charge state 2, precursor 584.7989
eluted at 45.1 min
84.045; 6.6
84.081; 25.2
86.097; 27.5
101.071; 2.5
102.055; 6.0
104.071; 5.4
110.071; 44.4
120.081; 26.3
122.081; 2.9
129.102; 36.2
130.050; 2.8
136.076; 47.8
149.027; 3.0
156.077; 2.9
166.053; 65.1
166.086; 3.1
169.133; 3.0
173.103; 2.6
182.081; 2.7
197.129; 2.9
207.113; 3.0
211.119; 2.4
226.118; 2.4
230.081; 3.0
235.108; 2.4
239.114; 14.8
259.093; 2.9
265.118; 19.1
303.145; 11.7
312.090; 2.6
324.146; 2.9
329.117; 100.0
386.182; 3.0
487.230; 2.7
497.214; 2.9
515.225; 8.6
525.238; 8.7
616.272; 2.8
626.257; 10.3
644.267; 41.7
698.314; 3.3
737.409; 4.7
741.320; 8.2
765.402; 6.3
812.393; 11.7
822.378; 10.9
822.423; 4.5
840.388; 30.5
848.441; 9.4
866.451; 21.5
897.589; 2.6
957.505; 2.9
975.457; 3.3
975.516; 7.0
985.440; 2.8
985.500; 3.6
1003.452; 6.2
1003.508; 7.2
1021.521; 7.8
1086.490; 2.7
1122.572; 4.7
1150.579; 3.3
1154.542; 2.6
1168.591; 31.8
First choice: YARFQVTHF
Confidence: 95%
Mods: none
Elemental formula: C56H77N15O13
Cleavages seen: 4 of 8
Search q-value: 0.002
Measured neutral mass: 1167.583 Da
Stretches of unproven order: Y1-A2, R3-V6
Ions assigned:
- Imm-Q-NH3, 84.045
- Imm-Q, 101.071
- Imm-H, 110.071
- Imm-F, 120.081
- Imm-Y, 136.076
- y1, 166.086
- a2, 207.113
- b2, 235.108
- y2, 303.145
- y3-H2O, 386.182
- a6, 737.409
- b6, 765.402
- b7-H2O, 848.441
- b7, 866.451
- a8, 975.516
- b8-H2O, 985.500
- b8, 1003.508
- precursor, 1168.591
Further peaks fit a co-eluting peptide: HTFEEPVYM(ox) (2+), giving y1 166.053, b2 239.114, y2 329.117, b4 515.225, y4 525.238, b5 644.267, b6 741.320, b7 840.388, b8 1003.452

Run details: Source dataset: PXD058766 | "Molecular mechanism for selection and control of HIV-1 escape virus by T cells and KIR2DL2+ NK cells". The study covers Homo sapiens and Human immunodeficiency virus 1. Sample conditions: strain: CD4.221-C*12:02; material: B lymphoblastoid cells; treatment: HIV-1 NL4-3 PolV472A infection; genotype: virus Pol V472A mutant; time: 3 days post infection; extract: HLA class I peptides (W6/32 immunoprecipitation); fraction: odd fraction pool. Digestion: none; peptides measured without protease treatment. MS instrument: Q Exactive HF.